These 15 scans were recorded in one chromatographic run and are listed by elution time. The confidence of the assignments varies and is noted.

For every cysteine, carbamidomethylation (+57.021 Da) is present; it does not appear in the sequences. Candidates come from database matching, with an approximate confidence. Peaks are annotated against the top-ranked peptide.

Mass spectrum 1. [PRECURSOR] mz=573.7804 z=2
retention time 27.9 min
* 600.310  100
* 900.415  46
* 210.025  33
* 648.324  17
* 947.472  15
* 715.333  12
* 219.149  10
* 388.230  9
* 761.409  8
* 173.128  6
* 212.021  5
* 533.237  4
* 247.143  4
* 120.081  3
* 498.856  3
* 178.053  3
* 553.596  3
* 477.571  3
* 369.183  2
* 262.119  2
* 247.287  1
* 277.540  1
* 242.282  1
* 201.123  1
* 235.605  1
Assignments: [(120.081, "immonium F"), (219.149, "a_2"), (247.143, "b_2"), (262.119, "int FN"), (388.230, "y_4"), (600.310, "y_6"), (715.333, "y_7"), (900.415, "y_9")]
First choice: VFNADPDVGGR
Confidence: 90%
Other contenders: none in contention
Modified residues: none
Cleavages seen: 4 of 10

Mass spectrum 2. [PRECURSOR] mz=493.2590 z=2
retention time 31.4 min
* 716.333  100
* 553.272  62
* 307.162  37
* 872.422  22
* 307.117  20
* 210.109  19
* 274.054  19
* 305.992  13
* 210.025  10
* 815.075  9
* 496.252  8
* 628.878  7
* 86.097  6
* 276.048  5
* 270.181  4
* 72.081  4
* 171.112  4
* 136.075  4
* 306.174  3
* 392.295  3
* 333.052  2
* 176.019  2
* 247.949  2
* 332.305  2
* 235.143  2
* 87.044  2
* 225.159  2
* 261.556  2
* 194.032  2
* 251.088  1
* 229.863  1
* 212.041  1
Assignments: [(72.081, "immonium V"), (86.097, "immonium L/I"), (136.075, "immonium Y"), (171.112, "b_2"), (270.181, "b_3"), (496.252, "y_4"), (553.272, "y_5"), (716.333, "y_6"), (872.422, "y_8")]
First choice: IGVYGYGTR
Confidence: 99%
Other contenders: none in contention
Modified residues: none
Cleavages seen: 5 of 8

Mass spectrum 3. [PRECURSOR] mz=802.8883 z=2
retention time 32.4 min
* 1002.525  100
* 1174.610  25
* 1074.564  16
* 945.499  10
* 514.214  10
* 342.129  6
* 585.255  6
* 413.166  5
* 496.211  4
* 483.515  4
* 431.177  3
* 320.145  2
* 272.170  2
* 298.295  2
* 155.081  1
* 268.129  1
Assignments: [(272.170, "y_2"), (342.129, "b_3-18"), (413.166, "b_4-18"), (431.177, "b_4"), (514.214, "b_5-18"), (585.255, "b_6-18"), (945.499, "y_9"), (1002.525, "y_10"), (1174.610, "y_12")]
First choice: [+42.0106]-TDTATAGTAEGTTLPR
Confidence: 90%
Other contenders: none in contention
Modified residues: acetylation on the N-terminus
Cleavages seen: 4 of 15

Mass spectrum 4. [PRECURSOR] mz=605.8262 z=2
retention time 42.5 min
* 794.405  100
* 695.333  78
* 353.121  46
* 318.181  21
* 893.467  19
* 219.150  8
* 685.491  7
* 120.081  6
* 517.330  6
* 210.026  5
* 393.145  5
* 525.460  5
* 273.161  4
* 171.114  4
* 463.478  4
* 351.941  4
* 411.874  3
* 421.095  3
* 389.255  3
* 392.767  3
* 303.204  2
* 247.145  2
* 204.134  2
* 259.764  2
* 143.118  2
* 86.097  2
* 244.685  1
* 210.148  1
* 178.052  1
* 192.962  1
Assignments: [(120.081, "immonium F"), (143.118, "a_2"), (171.114, "b_2"), (204.134, "y_2"), (219.150, "int FV-28"), (247.145, "int FV"), (303.204, "y_3"), (318.181, "b_3"), (695.333, "y_7"), (794.405, "y_8"), (893.467, "y_9")]
First choice: VAFVVGYGDVGK
Confidence: 99%
Other contenders: none in contention
Modified residues: none
Cleavages seen: 6 of 11

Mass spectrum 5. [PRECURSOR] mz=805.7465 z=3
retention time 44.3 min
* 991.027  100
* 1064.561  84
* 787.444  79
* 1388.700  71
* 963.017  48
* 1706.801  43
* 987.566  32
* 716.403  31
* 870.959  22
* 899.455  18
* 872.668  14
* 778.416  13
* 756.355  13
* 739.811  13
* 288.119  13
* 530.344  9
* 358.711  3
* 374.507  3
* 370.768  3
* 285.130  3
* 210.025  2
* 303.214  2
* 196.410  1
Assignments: [(288.119, "b_3"), (303.214, "y_2"), (358.711, "y_7^2"), (530.344, "y_5"), (716.403, "y_7"), (756.355, "b_15-18^2"), (787.444, "y_8"), (987.566, "y_10"), (991.027, "y_20^2"), (1064.561, "y_21^2"), (1388.700, "y_14")]
First choice: SAEFGALTHIGQSETVAGEAVGKR
Confidence: 90%
Other contenders: none in contention
Modified residues: none
Cleavages seen: 8 of 23

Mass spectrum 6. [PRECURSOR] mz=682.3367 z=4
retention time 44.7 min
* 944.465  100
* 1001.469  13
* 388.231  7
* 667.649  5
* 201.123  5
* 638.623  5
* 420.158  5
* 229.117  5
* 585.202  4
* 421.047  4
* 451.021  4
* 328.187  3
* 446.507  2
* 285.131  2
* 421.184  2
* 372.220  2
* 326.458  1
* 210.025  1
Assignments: [(201.123, "a_2"), (229.117, "b_2"), (328.187, "b_3"), (388.231, "y_4"), (944.465, "y_10")]
First choice: DLVVTAQPGSYYTVCKPGMVGDGVGR
Confidence: 60%
Other contenders: none in contention

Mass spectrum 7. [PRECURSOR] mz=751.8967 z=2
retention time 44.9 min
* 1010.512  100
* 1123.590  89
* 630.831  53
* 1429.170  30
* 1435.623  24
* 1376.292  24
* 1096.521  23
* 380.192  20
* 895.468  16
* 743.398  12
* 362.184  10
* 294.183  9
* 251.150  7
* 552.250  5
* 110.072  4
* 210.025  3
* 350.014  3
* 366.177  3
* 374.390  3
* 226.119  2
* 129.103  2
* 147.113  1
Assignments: [(110.072, "immonium H"), (129.103, "y_1-18"), (147.113, "y_1"), (251.150, "int LH"), (294.183, "y_2"), (362.184, "b_3-18"), (366.177, "int HLD"), (380.192, "b_3"), (630.831, "y_12^2"), (1010.512, "y_10"), (1096.521, "b_11"), (1123.590, "y_11")]
First choice: ELHLDSATTAGIFK
Confidence: 90%
Other contenders: none in contention
Modified residues: none
Cleavages seen: 6 of 13

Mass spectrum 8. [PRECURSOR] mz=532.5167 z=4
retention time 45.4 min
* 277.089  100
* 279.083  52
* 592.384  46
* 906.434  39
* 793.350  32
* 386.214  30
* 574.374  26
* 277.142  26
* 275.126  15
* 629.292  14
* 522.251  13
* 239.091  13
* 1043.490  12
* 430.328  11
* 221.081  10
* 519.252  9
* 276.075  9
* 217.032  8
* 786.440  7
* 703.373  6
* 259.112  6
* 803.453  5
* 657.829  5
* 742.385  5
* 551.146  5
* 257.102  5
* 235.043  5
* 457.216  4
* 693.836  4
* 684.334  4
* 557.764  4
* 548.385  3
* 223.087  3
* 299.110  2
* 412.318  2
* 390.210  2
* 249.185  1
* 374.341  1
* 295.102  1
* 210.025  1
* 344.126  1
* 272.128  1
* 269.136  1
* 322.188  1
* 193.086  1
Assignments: [(257.102, "b_5-17^2"), (322.188, "int AHI"), (386.214, "y_3"), (522.251, "y_8^2"), (557.764, "y_9^2"), (629.292, "b_6"), (657.829, "y_11^2"), (684.334, "y_12-18^2"), (742.385, "b_7"), (793.350, "y_6"), (906.434, "y_7"), (1043.490, "y_8")]
First choice: NDKDGVLATVAHIEYDPNR
Confidence: 90%
Other contenders: none in contention
Modified residues: none
Cleavages seen: 8 of 18

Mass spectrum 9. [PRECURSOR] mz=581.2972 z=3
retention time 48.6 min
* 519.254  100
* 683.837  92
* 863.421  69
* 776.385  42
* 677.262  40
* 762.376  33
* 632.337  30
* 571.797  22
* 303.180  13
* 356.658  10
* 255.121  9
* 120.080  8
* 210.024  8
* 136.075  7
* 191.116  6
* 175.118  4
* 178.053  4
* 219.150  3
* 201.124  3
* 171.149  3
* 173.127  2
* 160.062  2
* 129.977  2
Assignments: [(120.080, "immonium F"), (136.075, "immonium Y"), (173.127, "int TV-28"), (175.118, "y_1"), (191.116, "a_2"), (201.124, "int TV"), (519.254, "y_5"), (571.797, "y_12-18^2"), (632.337, "y_6"), (762.376, "y_15^2"), (776.385, "y_8"), (863.421, "y_9")]
First choice: AFTVYPSLSGSISDAAR
Confidence: 90%
Other contenders: none in contention
Modified residues: none
Cleavages seen: 6 of 16

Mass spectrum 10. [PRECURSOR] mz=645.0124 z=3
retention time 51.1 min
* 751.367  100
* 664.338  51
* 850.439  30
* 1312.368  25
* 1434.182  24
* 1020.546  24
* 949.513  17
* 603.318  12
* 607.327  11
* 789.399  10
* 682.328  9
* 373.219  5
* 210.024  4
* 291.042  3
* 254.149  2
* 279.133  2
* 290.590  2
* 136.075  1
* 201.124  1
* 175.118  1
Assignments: [(136.075, "immonium Y"), (175.118, "y_1"), (201.124, "b_2"), (254.149, "b_3-18"), (373.219, "y_3"), (607.327, "y_5"), (664.338, "y_6"), (751.367, "y_7"), (850.439, "y_8"), (949.513, "y_9"), (1020.546, "y_10")]
First choice: LSAAMPGATLAVVSGYAPTR
Confidence: 90%
Other contenders: none in contention
Modified residues: none
Cleavages seen: 9 of 19

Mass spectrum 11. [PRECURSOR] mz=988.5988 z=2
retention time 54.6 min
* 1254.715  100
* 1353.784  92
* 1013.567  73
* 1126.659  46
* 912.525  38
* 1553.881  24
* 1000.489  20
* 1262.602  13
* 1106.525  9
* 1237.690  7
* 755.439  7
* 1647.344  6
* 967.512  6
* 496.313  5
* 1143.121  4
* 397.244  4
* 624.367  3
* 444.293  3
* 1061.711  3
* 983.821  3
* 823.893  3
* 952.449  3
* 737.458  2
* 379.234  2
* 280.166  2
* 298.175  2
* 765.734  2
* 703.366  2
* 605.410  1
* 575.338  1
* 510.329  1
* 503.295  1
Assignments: [(280.166, "int PVT-18"), (298.175, "int PVT"), (397.244, "int PVTV"), (496.313, "int PVTVV"), (503.295, "y_4"), (605.410, "b_6-18"), (624.367, "int PVTVVQ"), (912.525, "y_8"), (1013.567, "y_9"), (1126.659, "y_10"), (1237.690, "y_11-17"), (1254.715, "y_11"), (1353.784, "y_12"), (1553.881, "y_14")]
First choice: LIPVTVVQITPNVVTQVR
Confidence: 90%
Other contenders: none in contention
Modified residues: none
Cleavages seen: 7 of 17

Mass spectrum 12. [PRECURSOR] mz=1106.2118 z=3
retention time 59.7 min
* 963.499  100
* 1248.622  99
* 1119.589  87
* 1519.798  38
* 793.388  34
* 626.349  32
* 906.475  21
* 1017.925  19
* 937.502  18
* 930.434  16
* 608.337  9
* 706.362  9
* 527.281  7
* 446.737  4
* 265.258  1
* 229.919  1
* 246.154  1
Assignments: [(246.154, "y_2"), (527.281, "b_5"), (608.337, "b_6-18"), (626.349, "b_6"), (706.362, "y_7"), (793.388, "y_8"), (906.475, "y_9"), (937.502, "b_9"), (963.499, "y_10"), (1119.589, "y_12"), (1248.622, "y_13"), (1519.798, "y_16")]
First choice: TPTVQVPDVSGM[+15.9949]SPADAQSAIEGVGLSFAQGGAR
Confidence: 90%
Other contenders: none in contention
Modified residues: oxidation on M12
Cleavages seen: 11 of 33

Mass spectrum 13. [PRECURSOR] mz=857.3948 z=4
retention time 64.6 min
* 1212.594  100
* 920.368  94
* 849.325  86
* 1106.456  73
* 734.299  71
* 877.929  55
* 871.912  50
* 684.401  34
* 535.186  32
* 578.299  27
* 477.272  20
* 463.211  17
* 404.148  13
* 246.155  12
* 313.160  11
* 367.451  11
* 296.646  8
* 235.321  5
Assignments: [(246.155, "y_2"), (734.299, "y_7"), (849.325, "y_8"), (920.368, "y_9"), (1106.456, "y_10"), (1212.594, "b_12")]
First choice: TAAAEQGLELIDVYTSVAQSDGTWADGNSDDAR
Confidence: 60%
Other contenders: none in contention

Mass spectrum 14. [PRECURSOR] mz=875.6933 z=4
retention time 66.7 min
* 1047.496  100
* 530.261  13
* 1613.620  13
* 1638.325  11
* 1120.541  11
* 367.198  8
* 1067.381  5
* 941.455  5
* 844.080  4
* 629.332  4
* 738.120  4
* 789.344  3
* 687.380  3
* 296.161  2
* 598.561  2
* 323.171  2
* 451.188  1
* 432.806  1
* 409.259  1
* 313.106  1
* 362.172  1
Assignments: [(296.161, "b_3"), (323.171, "int APGP"), (367.198, "b_4"), (530.261, "b_5"), (629.332, "b_6"), (941.455, "y_18^2"), (1047.496, "y_20^2"), (1120.541, "y_11"), (1638.325, "y_33^2")]
First choice: [-17.0265]-QLAAYVASLAPGPAIPDGQYLDGKGDAANGAELFR
Confidence: 60%
Other contenders: none in contention

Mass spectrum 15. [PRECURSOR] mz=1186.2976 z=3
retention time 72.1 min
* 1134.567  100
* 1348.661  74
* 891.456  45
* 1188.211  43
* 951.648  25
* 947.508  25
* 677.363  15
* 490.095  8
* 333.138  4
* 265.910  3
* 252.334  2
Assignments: [(677.363, "y_7"), (891.456, "y_9"), (1134.567, "y_12"), (1348.661, "y_14")]
First choice: VAFVGATTEALPELVSPAGIATLDVGSVVDASTATAR
Confidence: 60%
Other contenders: none in contention

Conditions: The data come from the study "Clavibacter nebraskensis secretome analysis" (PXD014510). Source species: Clavibacter nebraskensis NCPPB 2581. Experimental condition: material: bacterial secretome; strain: DOAB232 (weakly aggressive); medium: tomato xylem sap (non-host). The protease used was trypsin. These spectra were measured on Q Exactive.